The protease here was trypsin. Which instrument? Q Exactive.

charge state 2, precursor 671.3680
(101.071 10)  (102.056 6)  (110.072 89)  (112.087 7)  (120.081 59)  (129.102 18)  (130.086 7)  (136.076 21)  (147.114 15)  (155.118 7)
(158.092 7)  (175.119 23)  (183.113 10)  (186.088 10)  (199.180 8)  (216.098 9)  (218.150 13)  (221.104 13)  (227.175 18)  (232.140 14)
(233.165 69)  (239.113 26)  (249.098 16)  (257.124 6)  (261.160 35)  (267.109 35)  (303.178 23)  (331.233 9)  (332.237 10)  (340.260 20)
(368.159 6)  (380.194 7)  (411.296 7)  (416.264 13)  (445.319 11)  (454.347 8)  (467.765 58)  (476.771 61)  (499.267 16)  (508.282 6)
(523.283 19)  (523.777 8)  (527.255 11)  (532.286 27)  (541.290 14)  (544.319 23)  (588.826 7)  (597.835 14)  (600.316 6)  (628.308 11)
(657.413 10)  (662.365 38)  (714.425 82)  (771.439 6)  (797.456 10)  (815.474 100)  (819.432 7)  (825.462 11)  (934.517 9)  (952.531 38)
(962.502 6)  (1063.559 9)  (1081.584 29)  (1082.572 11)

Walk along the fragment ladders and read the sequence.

A precursor at m/z 671.3680 with charge 2+ means a neutral mass of 1340.721 Da.

Starting from water plus a proton (19.018), the y series reads from the C-terminus:
y1 175.119: +156.101 = R
y2 232.140: +57.021 = G
y3 303.178: +71.038 = A
y4 416.264: +113.086 = L/I
y5 544.319: +128.055 = Q
y6 657.413: +113.094 = L/I
y7 714.425: +57.012 = G
y8 815.474: +101.049 = T
y9 952.531: +137.057 = H
y10 1081.584: +129.053 = E
Subtract the last y ion from the whole peptide (MH+): 260.14 = a gap that fits F + L/I (order open)

Beginning at a proton (1.007), read the b ions from the N-terminus:
b2 261.160: +260.153 = a gap that fits F + L/I (order open)
b4 527.255: +266.095 = a gap that fits E + H (order open)
b5 628.308: +101.053 = T

Combined: [gap 260.153]EHTGLQLAGR. These steps give only the mass of each gap. I and L are not distinguished.

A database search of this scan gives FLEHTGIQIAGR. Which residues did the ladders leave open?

FL accounts for the 260.153 gap (calc. 260.152).
The whole peptide comes to 1340.720 Da, against 1340.721 measured.

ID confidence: 0.99
Assignments: 101.071 is immonium Q, 102.056 is immonium E, 110.072 is immonium H, 112.087 is immonium R-NH3, 120.081 is immonium F, 158.092 is y1-NH3+, 175.119 is y1+, 221.104 is internal HT-H2O, 232.140 is y2+, 233.165 is a2+, 239.113 is internal HT, 249.098 is internal EH-H2O, 261.160 is b2+, 267.109 is internal EH, 303.178 is y3+, 368.159 is internal EHT, 380.194 is internal LEH, 416.264 is y4+, 467.765 is y9-H2O++, 476.771 is y9++, 499.267 is a4+, 527.255 is b4+, 532.286 is y10-H2O++, 541.290 is y10++, 544.319 is y5+, 588.826 is y11-H2O++, 597.835 is y11++, 600.316 is a5+, 628.308 is b5+, 657.413 is y6+, 662.365 is precursor-H2O++, 714.425 is y7+, 797.456 is y8-H2O+, 815.474 is y8+, 934.517 is y9-H2O+, 952.531 is y9+, 1063.559 is y10-H2O+, 1081.584 is y10+